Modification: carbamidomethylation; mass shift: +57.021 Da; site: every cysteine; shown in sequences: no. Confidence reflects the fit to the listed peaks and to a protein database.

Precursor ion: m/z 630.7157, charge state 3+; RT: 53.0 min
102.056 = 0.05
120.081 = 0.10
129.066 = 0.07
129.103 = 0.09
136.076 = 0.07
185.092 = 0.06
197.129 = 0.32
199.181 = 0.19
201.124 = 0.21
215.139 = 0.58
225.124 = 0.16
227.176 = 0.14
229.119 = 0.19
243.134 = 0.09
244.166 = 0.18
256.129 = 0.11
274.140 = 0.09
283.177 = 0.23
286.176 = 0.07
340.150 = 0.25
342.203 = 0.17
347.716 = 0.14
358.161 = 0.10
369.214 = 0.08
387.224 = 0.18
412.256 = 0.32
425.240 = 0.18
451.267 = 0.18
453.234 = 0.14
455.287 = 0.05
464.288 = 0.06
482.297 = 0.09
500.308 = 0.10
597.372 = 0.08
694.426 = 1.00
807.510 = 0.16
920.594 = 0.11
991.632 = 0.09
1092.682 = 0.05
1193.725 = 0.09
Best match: EIDILITTALIPGKPAPK
Confidence: 0.99
Modified residues: none
Elemental formula: C88H152N20O25
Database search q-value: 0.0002
Labelled peaks:
102.056: a1
129.103: y1-H2O
199.181: int IL-CO
201.124: int ID-CO
215.139: a2
225.124: b2-H2O
227.176: int IL
229.119: int ID
243.134: b2
244.166: y2
256.129: int TTA-H2O
274.140: int TTA
283.177: int PGK
286.176: int TAL
340.150: b3-H2O
342.203: int IDI
347.716: y7²⁺
358.161: b3
387.224: int ITTA
412.256: y4
451.267: int PGKPA
453.234: b4-H2O
455.287: int IDIL
597.372: y6
694.426: y7
807.510: y8
920.594: y9
991.632: y10
1092.682: y11
1193.725: y12

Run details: The origin of the sample is Macrostomum lignano. Sample conditions: strain: DV1; material: tail tissue; extract: deglycosylated. Digestion: trypsin. Note that the data were acquired on Q Exactive with HCD fragmentation.